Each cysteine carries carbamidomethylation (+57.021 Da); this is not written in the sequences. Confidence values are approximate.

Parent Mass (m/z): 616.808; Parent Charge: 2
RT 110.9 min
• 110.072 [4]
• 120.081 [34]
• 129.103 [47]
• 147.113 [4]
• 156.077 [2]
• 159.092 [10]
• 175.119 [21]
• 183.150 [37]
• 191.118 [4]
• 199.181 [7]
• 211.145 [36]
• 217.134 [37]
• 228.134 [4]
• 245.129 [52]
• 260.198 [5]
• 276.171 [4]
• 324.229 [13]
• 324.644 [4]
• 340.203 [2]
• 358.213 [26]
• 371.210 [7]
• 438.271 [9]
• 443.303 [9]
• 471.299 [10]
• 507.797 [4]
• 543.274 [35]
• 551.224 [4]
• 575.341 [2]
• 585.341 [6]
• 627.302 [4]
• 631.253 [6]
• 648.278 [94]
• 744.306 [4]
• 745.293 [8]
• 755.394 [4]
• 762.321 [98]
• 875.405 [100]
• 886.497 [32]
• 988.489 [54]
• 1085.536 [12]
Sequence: FPIINPTCDR (prob. 0.99)
Mods: only the fixed ones
Chemical formula: C54H85N15O16S
Cleavages seen: 7 of 9
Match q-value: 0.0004
Protein: Nitric oxide associated 1 (NOA1, A0A8V0XL92)
Species: Gallus gallus
Neutral mass: 1231.601 Da
Interpreted peaks: imm(F) at 120.081, y_1 at 175.119, int. PI-CO at 183.150, int. PI at 211.145, a_2 at 217.134, int. IN at 228.134, b_2 at 245.129, int. PII at 324.229, y_5++ at 324.644, b_3-H2O at 340.203, b_3 at 358.213, int. PIIN at 438.271, a_4 at 443.303, b_4 at 471.299, y_9++ at 543.274, y_4 at 551.224, b_5 at 585.341, y_5-NH3 at 631.253, y_5 at 648.278, y_6-H2O at 744.306, y_6-NH3 at 745.293, y_6 at 762.321, y_7 at 875.405, y_8 at 988.489, y_9 at 1085.536

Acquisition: Experimental condition: organism: Gallus gallus; fraction: high-pH fraction 7. Enzyme: trypsin. Tandem mass spectra were obtained on Q Exactive by means of HCD fragmentation.